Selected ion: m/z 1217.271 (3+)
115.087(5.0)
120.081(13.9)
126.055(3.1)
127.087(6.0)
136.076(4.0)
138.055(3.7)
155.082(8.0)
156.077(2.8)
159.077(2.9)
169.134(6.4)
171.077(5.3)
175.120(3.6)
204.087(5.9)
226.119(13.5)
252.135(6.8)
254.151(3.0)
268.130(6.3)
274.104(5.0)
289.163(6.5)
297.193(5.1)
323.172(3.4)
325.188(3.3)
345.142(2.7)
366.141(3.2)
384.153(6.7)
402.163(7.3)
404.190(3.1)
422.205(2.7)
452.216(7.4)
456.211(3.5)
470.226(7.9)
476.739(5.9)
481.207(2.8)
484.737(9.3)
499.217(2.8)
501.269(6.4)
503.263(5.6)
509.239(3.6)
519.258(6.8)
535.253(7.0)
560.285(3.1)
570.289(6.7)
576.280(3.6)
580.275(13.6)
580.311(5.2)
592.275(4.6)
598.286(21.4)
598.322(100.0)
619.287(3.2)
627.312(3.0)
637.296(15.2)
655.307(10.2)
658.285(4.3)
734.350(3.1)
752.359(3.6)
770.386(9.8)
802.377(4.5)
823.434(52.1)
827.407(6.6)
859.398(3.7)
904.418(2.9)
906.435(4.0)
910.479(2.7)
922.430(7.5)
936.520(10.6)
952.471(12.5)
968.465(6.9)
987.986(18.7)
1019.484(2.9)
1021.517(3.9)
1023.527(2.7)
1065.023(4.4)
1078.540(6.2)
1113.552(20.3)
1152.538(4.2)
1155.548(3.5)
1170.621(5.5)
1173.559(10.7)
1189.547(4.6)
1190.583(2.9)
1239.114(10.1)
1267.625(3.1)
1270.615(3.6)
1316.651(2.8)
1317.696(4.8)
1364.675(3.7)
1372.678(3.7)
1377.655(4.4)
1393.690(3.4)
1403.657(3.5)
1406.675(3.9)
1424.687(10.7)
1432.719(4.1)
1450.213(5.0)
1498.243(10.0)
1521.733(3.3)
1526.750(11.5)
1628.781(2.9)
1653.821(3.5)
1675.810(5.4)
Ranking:
#1 TGDAGPVGPP[Oxidation]GPPGPPGPPGPPSGGFDFSFLPQPPQEK | 70%
#2 something unlisted | 30%
Identified fragments:
mz,ion
120.081,imm F
127.087,int GP-CO
155.082,int GP
159.077,b2
171.077,int P[Oxidation]G
226.119,int PQ
252.135,int GPP
254.151,int GPV
268.130,int GPP[Oxidation]
274.104,b3
323.172,int PQP
325.188,int AGPV
345.142,b4
384.153,b5-H2O
402.163,b5
422.205,int P[Oxidation]GPPG
452.216,int PPQE
481.207,b6-H2O
499.217,b6
501.269,y4
503.263,int PPGPPG
519.258,int PP[Oxidation]GPPG
570.289,a7
580.275,b7-H2O
580.311,y5-H2O
598.286,b7
598.322,y5
627.312,a8
637.296,b8-H2O
655.307,b8
734.350,b9-H2O
752.359,b9
823.434,y7
904.418,b11-H2O
922.430,b11
936.520,y8
987.986,y18²⁺
1019.484,b12
1065.023,y20²⁺
1113.552,y21²⁺
1155.548,b14-H2O
1170.621,y10
1173.559,b14
1190.583,y23²⁺
1239.114,y24²⁺
1267.625,y25²⁺
1270.615,b15
1317.696,y11
1364.675,y27²⁺
1406.675,b17-H2O
1424.687,b17
1432.719,y12
1498.243,y30²⁺
1521.733,b18
1526.750,y31²⁺
1675.810,b20

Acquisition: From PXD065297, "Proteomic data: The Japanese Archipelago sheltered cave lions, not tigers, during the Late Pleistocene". Experimental condition: organism: Panthera leo; material: bone; setting: modern museum specimen; extract: ammonium bicarbonate extraction, trypsin digestion. For digestion, trypsin was used. The peptide ions were fragmented by HCD; the mass spectrometer was Orbitrap Exploris 480.